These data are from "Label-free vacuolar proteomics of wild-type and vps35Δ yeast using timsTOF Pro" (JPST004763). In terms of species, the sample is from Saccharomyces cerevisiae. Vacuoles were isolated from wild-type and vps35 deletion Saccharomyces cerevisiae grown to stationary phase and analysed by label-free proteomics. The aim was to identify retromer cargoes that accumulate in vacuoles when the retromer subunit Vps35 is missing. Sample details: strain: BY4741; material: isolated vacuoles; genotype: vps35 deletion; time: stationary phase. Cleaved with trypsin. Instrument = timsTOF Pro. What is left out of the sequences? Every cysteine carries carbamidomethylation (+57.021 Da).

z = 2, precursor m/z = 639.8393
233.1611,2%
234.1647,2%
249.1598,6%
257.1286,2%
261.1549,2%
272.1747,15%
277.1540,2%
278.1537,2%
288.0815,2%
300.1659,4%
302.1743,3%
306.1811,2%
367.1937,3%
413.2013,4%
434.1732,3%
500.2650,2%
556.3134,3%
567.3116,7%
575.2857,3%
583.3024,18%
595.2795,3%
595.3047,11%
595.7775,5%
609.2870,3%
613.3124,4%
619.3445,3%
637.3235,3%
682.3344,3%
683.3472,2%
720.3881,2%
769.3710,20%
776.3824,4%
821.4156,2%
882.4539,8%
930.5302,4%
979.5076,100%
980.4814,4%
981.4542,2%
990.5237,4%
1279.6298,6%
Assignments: y3 +YGK at 367.1937 | y5 +SI at 567.3116 | y6 +D at 682.3344 | y7 +S at 769.3710 | y8 +I at 882.4539 | y9 +P at 979.5076 | y10 2+ +W at 583.3024 | b2 +LW at 300.1659 | a2 at 272.1747 | internal-IY-CO at 249.1598 | internal-IY at 277.1540 | internal-PISD at 413.2013 | internal-PISDSI at 613.3124
ID: LWPISDSIYGK [secure, 99%]
Chemical formula: C61H91N13O17; Calculated monoisotopic mass: 1277.6656 Da; Precursor mass error: -1.2 ppm; Bond coverage: 7 of 10; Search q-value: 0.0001; Protein: Maintenance of telomere capping protein 5 (MTC5, Q03897); Position in protein: 337-347; Organism: Saccharomyces cerevisiae; Neutral mass: 1277.664 Da